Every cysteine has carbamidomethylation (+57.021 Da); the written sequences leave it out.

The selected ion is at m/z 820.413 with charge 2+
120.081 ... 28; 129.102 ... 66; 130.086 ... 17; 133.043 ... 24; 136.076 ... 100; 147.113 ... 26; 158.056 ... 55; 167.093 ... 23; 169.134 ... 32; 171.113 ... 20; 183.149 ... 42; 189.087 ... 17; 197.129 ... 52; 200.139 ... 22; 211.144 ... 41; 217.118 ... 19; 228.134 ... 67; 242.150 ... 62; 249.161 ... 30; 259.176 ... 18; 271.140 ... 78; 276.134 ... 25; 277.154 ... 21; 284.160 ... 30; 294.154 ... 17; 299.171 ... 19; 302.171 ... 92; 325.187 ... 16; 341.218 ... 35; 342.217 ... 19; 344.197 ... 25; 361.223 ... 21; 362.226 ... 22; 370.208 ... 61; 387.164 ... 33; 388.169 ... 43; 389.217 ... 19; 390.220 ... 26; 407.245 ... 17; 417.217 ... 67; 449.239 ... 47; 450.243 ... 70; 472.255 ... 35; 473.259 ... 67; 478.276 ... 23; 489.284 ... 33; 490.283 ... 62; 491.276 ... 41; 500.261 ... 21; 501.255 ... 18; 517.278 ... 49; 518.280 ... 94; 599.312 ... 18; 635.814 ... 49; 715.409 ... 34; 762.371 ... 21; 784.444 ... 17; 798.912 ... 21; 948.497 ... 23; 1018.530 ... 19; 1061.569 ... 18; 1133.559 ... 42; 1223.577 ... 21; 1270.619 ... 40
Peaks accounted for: 147.113: y_1; 1018.530: y_9; 1133.559: y_10; 1270.619: y_11; 635.814: y_11²⁺; 158.056: b_1; 271.140: b_2; 370.208: b_3; 129.102: y_1-H2O; 130.086: y_1-NH3; 501.255: y_9-NH3²⁺; 342.217: a_3
Candidate: [+43.0058]-NIVHDLNNSVMNVK
Probability correct: 40%
Alternative assignments: none
Precursor neutral mass: 1638.811 Da

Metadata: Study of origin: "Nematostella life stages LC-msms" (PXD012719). Taxonomy: Nematostella vectensis. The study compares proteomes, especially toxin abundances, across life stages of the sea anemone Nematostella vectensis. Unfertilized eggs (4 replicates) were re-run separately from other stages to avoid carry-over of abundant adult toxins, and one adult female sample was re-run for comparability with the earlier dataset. Peptides were generated by digestion with trypsin. Fragmentation by HCD; spectra measured on Q Exactive.